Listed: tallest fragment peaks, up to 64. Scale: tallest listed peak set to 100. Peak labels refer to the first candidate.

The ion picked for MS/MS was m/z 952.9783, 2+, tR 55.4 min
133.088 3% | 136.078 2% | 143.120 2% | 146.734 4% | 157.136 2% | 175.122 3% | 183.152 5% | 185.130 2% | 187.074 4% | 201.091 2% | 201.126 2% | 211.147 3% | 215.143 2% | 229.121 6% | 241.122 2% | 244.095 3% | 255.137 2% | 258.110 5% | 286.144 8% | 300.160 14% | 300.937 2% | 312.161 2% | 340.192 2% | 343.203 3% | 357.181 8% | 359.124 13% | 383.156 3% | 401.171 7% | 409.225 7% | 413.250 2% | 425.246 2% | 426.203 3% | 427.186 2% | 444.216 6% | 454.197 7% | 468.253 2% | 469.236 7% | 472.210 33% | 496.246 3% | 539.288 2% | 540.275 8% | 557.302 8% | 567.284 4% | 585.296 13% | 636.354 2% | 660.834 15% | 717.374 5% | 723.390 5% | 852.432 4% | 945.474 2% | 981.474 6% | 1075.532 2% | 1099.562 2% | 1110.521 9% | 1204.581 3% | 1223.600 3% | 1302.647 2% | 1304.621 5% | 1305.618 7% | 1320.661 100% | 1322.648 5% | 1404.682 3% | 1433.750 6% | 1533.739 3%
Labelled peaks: 175.122 y1 +R, 409.225 y3 +SF, 636.354 y5 +NI, 723.390 y6 +S, 852.432 y7 +E, 981.474 y8 +E, 1110.521 y9 +E, 1223.600 y10 +I, 1320.661 y11 +P, 660.834 y11(2+), 1433.750 y12 +L, 717.374 y12(2+), 286.144 b3 +GDI, 401.171 b4 +D, 472.210 b5 +A, 585.296 b6 +L, 1302.647 y11-H2O, 454.197 b5-H2O, 567.284 b6-H2O, 444.216 a5, 557.302 a6, 157.136 AL-CO internal, 183.152 LP-CO internal, 185.130 AL internal, 187.074 DA internal, 201.126 IS internal, 211.147 LP internal, 229.121 DI internal, 300.160 IDA internal, 340.192 PIE internal, 469.236 PIEE internal
Candidate peptides:
* GDIDALPIEEESNISFR, probability 99%
Modifications: none
Formula: C82H129N21O31
Intensity explained: 73%
Neutral mass: 1903.942 Da

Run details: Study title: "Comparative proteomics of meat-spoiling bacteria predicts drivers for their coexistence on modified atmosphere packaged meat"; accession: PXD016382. The sample: material: bacterial cells; medium: meat simulation medium; time: exponential growth phase. Proteolysis was carried out with trypsin. The measurements used Q Exactive HF-X as the mass spectrometer and HCD for fragmentation.